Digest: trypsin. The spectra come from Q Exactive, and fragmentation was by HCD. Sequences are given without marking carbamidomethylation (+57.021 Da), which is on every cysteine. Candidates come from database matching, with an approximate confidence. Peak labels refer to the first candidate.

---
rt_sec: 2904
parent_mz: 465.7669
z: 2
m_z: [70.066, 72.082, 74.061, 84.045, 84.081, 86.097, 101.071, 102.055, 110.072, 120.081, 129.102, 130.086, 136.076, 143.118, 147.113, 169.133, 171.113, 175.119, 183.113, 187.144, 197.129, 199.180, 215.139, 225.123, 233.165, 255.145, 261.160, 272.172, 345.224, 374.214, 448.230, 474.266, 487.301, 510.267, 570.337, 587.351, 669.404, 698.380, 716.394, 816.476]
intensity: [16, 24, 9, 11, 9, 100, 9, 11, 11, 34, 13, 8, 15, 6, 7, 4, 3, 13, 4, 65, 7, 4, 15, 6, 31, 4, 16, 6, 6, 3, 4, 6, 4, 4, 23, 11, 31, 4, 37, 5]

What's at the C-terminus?
Arginine, symbol R.

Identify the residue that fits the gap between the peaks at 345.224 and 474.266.
Difference 129.042, in line with glutamate (E) (residue mass 129.043).

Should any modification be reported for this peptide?
No modification to report.

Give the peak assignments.
y1 +R: 175.12
y3 +GL: 345.22
y4 +E: 474.27
y5 +I: 587.35
y6 +E: 716.39
b2 +TI: 215.14
y6-H2O: 698.38
b2-H2O: 197.13
a1: 74.06
a2: 187.14
internal GL-CO: 143.12
internal GL: 171.11
imm. E-H2O: 84.05
imm. L/I: 86.10
imm. E: 102.06

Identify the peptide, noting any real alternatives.
TIEIEGLR
Assignment confidence: very strong